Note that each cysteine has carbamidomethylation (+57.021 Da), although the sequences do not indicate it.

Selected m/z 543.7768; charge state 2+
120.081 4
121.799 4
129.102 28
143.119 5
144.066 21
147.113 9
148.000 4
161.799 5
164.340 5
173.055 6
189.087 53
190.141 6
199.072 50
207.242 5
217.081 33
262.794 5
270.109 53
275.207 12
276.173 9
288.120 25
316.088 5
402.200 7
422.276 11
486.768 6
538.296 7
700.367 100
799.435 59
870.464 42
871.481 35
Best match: DTAVYDFKK (99%)
Mods: none | Formula: C50H75N11O16 | Calculated mass: 1085.5393 Da | Precursor mass error: -0.3 ppm | Matched intensity: 79% | Cleavages seen: 6 of 8 | Species: Trichoplusia ni | Precursor neutral mass: 1085.539 Da | Order not fixed by the main ion series: D1-T2, Y5-D6
Peak identities: 147.113 is y1 | 275.207 is y2 | 422.276 is y3 | 700.367 is y5 | 799.435 is y6 | 870.464 is y7 | 217.081 is b2 | 288.120 is b3 | 129.102 is y1-H2O | 199.072 is b2-H2O | 270.109 is b3-H2O | 189.087 is a2 | 276.173 is int FK | 120.081 is immonium F

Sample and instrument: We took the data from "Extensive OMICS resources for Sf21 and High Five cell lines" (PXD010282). Species in the dataset: Spodoptera frugiperda and Trichoplusia ni. The sample: strain: High Five; material: cells; extract: tryptic peptides, high pH reversed-phase prefractionated; method: MaxQuant Andromeda peak list, HCD FTMS. enzyme=trypsin. The peak lists were processed by MaxQuant, which moves fragments of known charge to their 1+ m/z.